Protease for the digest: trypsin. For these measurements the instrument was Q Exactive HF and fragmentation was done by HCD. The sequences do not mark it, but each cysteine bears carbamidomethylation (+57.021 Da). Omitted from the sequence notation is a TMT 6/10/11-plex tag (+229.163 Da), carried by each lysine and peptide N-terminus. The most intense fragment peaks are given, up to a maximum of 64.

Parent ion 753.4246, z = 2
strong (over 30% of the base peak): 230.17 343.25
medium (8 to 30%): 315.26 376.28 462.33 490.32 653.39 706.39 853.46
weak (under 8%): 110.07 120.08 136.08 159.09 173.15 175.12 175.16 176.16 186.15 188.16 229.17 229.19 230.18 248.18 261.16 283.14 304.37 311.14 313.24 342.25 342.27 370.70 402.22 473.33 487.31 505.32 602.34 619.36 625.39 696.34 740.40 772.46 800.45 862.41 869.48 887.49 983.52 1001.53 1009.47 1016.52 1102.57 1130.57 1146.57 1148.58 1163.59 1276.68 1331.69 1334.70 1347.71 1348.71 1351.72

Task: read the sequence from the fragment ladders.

Precursor: m/z 753.4246; charge: 2+; neutral mass: 1504.835 Da.

Series: y; read from: C-terminus; start: water plus a proton (19.018):
y1 376.28: +357.26 = K(+229.16)
y2 505.32: +129.04 = E
y3 619.36: +114.04 = N
y4 706.39: +87.03 = S
y5 853.46: +147.07 = F
y6 1016.52: +163.06 = Y
y7 1163.59: +147.07 = F
Whole peptide (MH+) minus the last y ion: 342.25 = L/I with the terminal +229.16

The b ladder begins at 1.007 (a proton) and is read from the N-terminus:
b1 343.25: +342.24 = L/I with the terminal +229.16
b2 490.32: +147.07 = F
b3 653.39: +163.07 = Y
b4 800.45: +147.06 = F
b5 887.49: +87.04 = S
b6 1001.53: +114.04 = N
b7 1130.57: +129.04 = E
What is left from the last b ion to MH+ less water: 357.26 = K(+229.16)

Result: LFYFSNEK, 1504.833 Da (calculated). Caveat: nothing in these steps tells L from I.

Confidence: 0.99
What each peak is: y1 +K = 376.28; y2 +E = 505.32; y3 +N = 619.36; y4 +S = 706.39; y5 +F = 853.46; y6 +Y = 1016.52; y7 +F = 1163.59; b1 +L = 343.25; b2 +F = 490.32; b3 +Y = 653.39; b4 +F = 800.45; b5 +S = 887.49; b6 +N = 1001.53; b7 +E = 1130.57; y2-H2O = 487.31; y3-NH3 = 602.34; y7-NH3 = 1146.57; b5-H2O = 869.48; b6-H2O = 983.52; a1 = 315.26; a2 = 462.33; a3 = 625.39; a4 = 772.46; a7 = 1102.57; int. FY-CO = 283.14; int. FY = 311.14; imm. F = 120.08; imm. Y = 136.08; cleaved tag = 230.17